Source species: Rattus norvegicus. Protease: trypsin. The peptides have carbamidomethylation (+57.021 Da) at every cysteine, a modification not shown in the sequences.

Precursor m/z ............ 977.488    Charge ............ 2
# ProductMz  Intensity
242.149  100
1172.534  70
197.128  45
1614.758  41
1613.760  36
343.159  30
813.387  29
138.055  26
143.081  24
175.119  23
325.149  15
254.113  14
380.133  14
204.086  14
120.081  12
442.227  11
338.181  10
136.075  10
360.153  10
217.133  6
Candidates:
1) AAVVPSSAVPFDFQAEYR (0.90)
Formula: C90H132N22O27 | Theoretical neutral mass: 1952.9632 Da | Species: Rattus norvegicus | Stretches of unproven order: P5-V9, P10-D12, F13-E16
Labelled peaks: 120.081: immonium F, 136.075: immonium Y, 143.081: b2, 175.119: y1, 197.128: int(VP), 242.149: b3, 338.181: y2, 343.159: int(PSSA), 360.153: int(PFD), 442.227: int(PSSAV), 813.387: y6, 1172.534: y9, 1613.760: y14, 1614.758: y14 iso1